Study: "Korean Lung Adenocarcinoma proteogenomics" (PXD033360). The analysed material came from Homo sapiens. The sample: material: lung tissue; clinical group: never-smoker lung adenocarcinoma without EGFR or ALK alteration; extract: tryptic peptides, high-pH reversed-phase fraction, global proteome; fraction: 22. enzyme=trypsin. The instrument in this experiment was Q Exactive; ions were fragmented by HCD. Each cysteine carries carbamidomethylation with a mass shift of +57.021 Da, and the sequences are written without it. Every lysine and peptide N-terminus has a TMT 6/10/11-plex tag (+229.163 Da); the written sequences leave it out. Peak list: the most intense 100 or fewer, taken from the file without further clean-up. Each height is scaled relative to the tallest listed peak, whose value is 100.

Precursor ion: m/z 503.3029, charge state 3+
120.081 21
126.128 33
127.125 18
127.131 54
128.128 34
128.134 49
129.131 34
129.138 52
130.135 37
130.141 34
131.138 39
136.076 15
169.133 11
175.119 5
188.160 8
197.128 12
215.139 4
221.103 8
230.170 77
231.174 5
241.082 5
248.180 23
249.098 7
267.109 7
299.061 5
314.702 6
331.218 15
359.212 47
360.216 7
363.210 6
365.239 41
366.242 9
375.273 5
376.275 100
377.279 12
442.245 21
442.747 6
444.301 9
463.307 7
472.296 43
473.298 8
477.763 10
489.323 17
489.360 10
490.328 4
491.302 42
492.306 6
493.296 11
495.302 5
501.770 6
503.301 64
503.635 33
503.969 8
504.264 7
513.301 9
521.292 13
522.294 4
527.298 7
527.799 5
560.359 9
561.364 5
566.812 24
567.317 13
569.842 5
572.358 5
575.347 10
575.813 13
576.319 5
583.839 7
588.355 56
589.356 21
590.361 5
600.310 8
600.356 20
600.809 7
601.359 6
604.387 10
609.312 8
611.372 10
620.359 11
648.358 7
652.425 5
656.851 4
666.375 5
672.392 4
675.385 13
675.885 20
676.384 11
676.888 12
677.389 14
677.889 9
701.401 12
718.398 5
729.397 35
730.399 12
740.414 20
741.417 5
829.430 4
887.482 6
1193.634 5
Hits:
1) ELREFLDK - high, 99%
Chemical formula: C63[13C]8H116N14[15N]2O19
Monoisotopic mass: 1506.8812 Da
Backbone bonds with an ion: 6 of 7
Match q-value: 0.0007
Protein match: Vacuolar protein sorting-associated protein 33A (VPS33A, Q96AX1)
Position in protein: 22-29
Residues whose order the peaks leave open: E4-F5
Ions assigned:
120.081	imm F
126.128	tag reporter
127.125	tag reporter
127.131	tag reporter
128.128	tag reporter
128.134	tag reporter
129.131	tag reporter
129.138	tag reporter
130.135	tag reporter
130.141	tag reporter
131.138	tag reporter
230.170	tag ion
231.174	tag ion isotope
314.702	b3++
331.218	a1
359.212	b1
360.216	b1 isotope
376.275	y1
377.279	y1 isotope
444.301	a2
472.296	b2
473.298	b2 isotope
491.302	y2
492.306	y2 isotope
503.301	parent+++
503.635	parent+++ isotope
503.969	parent+++ 2nd isotope
566.812	b7++
567.317	b7++ isotope
575.347	y7++
604.387	y3
611.372	b3-NH3
740.414	b4-NH3
741.417	b4-NH3 isotope
887.482	b5-NH3